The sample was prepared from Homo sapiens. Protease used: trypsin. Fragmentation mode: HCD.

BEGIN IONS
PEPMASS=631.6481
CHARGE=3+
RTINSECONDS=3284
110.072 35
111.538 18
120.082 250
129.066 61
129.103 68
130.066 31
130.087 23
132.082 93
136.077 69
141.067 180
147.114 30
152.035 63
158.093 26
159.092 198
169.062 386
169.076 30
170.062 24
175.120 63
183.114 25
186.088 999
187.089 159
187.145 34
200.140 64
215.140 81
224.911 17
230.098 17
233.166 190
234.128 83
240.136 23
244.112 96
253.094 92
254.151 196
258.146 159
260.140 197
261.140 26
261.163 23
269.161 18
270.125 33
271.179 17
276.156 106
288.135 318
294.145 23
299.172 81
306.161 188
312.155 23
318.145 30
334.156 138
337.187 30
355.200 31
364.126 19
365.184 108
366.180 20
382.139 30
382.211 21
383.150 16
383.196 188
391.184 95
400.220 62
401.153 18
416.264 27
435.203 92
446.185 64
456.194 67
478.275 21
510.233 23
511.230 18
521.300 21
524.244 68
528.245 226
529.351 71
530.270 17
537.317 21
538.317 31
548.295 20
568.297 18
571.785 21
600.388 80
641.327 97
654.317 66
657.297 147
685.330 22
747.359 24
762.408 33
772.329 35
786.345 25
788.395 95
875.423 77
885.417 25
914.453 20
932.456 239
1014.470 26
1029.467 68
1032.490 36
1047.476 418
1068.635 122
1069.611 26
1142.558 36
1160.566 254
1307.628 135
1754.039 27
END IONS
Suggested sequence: ANITWFIDGSFLHDEK [confident]
Error: +6.3 ppm | Share of listed intensity explained: 72% | Cleavages seen: 14 of 15 | Source protein: T-cell surface protein tactile (CD96, P40200) | Order taken from the database: A1-N2
Peaks accounted for:
147.114  y1
276.156  y2
391.184  y3
528.245  y4
641.327  y5
788.395  y6
875.423  y7
932.456  y8
1047.476  y9
524.244  y9(2+)
1160.566  y10
1307.628  y11
654.317  y11(2+)
747.359  y12(2+)
186.088  b2
299.172  b3
400.220  b4
129.103  y1-H2O
130.087  y1-NH3
258.146  y2-H2O
130.066  y2-NH3(2+)
187.089  y3-H2O(2+)
510.233  y4-H2O
1029.467  y9-H2O
1142.558  y10-H2O
571.785  y10-H2O(2+)
169.062  b2-NH3
382.211  b4-H2O
383.196  b4-NH3
568.297  b5-H2O
158.093  a2
271.179  a3
187.145  internal IT-CO
215.140  internal IT
233.166  internal FI-CO
253.094  internal HD
260.140  internal TW-CO
261.163  internal FI
270.125  internal TW-H2O
288.135  internal TW
306.161  internal WF-CO
334.156  internal WF
364.126  internal HDE-H2O
366.180  internal LHD
382.139  internal HDE
435.203  internal TWF
110.072  immonium H
120.082  immonium F
159.092  immonium W